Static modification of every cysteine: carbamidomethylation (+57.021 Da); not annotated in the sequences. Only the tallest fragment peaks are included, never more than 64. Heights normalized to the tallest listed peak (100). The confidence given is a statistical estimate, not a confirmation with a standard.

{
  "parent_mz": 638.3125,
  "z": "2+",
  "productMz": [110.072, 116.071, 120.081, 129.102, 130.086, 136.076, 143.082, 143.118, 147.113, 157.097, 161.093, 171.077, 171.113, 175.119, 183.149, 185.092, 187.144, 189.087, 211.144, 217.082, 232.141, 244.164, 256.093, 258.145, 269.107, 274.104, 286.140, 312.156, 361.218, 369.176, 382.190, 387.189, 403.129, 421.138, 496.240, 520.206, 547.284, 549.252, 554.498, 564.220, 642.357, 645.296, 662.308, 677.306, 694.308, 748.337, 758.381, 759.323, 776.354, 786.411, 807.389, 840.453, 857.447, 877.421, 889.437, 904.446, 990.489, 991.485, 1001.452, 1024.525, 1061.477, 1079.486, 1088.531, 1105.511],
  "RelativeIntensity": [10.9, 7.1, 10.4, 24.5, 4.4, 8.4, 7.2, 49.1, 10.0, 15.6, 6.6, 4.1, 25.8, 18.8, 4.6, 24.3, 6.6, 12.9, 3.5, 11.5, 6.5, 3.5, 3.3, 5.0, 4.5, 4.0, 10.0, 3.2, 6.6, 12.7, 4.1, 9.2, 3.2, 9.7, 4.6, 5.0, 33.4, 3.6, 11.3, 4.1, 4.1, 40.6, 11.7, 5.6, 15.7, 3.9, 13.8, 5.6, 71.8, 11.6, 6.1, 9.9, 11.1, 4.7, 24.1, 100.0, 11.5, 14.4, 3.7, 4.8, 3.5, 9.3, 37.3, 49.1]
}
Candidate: AVDTINDGESVR
Reliability: high
Elemental formula: C51H86N16O22
Precursor mass error: +0.1 ppm
Matched intensity: 42%
Cleavages seen: 8 of 11
Neutral mass: 1274.610 Da
Assigned peaks:
y7: 776.354
y10: 1105.511
a2: 143.118
y5: 547.284
b2: 171.113
y8: 889.437
y1: 175.119
DT-CO internal: 189.087
b4-H2O: 369.176
y6: 662.308
DT internal: 217.082
y9: 990.489
b3: 286.140
b4: 387.189
y3: 361.218
y7-NH3: 759.323
a3: 258.145
GES internal: 274.104
GES-H2O internal: 256.093

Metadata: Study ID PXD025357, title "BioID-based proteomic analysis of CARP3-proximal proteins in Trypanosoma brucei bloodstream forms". Species sampled: Trypanosoma brucei. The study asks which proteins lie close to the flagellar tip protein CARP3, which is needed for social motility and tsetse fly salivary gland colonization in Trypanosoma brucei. Sample details: material: cells; time: bloodstream form. Protease: trypsin. Acquired on Q Exactive. Peaks come from MaxQuant's processed lists, in which most multiply charged fragments are given as 1+.